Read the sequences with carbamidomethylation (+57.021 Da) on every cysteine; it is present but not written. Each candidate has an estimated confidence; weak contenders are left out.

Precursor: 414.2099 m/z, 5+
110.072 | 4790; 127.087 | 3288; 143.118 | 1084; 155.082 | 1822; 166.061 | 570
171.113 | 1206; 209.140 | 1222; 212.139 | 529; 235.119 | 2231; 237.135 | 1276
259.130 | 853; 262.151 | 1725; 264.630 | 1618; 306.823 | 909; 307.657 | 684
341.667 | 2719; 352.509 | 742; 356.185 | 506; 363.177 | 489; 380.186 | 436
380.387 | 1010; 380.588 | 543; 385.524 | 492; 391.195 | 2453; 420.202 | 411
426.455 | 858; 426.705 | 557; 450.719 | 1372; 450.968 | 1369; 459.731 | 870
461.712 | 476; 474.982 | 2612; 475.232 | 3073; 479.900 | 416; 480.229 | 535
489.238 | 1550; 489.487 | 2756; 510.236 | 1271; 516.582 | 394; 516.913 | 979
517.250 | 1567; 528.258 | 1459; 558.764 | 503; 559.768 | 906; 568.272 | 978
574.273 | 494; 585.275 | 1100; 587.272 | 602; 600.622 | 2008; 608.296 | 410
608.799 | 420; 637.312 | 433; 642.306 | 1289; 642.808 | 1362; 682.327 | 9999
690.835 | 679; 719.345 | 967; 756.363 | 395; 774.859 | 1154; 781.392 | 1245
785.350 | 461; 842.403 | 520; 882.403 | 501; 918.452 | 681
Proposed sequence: LGPPHQGPPMHHVPGHESR
Estimated probability: 99%
Modified residues: none
Formula: C90H135N31O24S
Precursor error: +5.5 ppm
Share of listed intensity explained: 65%
Bonds covered: 14 of 18
Source protein: Cleavage stimulation factor subunit 2 (CSTF2, P33240)
Protein positions: 347-365
Protein's organism: Homo sapiens
Order not fixed by the main ion series: L1-G2, H5-Q6, P9-M10, S18-R19
Fragment ions: 110.072 is imm. H, 127.087 is int. GP-CO, 143.118 is a2, 155.082 is int. GP, 171.113 is b2, 209.140 is int. HV-CO, 235.119 is int. PH, 237.135 is int. HV, 262.151 is y2, 264.630 is y4 2+, 306.823 is y8 3+, 341.667 is y6 2+, 352.509 is y9 3+, 363.177 is int. PHQ, 380.186 is y17 5+, 391.195 is y3, 420.202 is int. PHQG, 459.731 is y8 2+, 479.900 is y13 3+, 517.250 is int. PPHQG, 528.258 is y4, 568.272 is y15 3+, 585.275 is y5, 600.622 is y16 3+, 642.306 is y11 2+, 642.808 is y11 2+ isotope, 682.327 is y6, 690.835 is y12 2+, 719.345 is y13 2+, 774.859 is y14-NH3 2+, 781.392 is y7, 918.452 is y8

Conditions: The specimen is from Homo sapiens. Fragmentation | HCD.